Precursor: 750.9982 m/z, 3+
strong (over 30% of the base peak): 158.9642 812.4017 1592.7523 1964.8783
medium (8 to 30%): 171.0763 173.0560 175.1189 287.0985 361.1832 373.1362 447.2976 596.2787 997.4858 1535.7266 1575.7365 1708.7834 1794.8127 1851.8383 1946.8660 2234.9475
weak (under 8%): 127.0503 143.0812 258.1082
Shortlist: {"DGNP(+15.99)GSDGPP(+15.99)GRDGQP(+15.99)GH(+15.99)KGER": 0.35, "something else": 0.65}
Marked peaks: y1 (175.1189), y3 (361.1832), y7 (812.4017), y9 (997.4858), y14 (1535.7266), y15 (1592.7523), y17 (1794.8127), y18 (1851.8383), y19 (1964.8783), b2 (173.0560), b3 (287.0985), y15-NH3 (1575.7365), y19-H2O (1946.8660), int. P(+15.99)G-CO (143.0812), int. P(+15.99)G (171.0763), int. P(+15.99)GS (258.1082), int. P(+15.99)GSD (373.1362), int. PP(+15.99)GRDG (596.2787)

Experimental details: The sample was obtained from Equus caballus. Laser capture microdissection of frozen SDFT sections; RapiGest solubilisation, trypsin digestion; UltiMate 3000 nanoLC on a 1 h gradient coupled to Q Exactive; label-free quantification in PEAKS. Recorded for this sample: material: superficial digital flexor tendon fascicles. Protease for the digest: trypsin. Mass spectrometer: Q Exactive.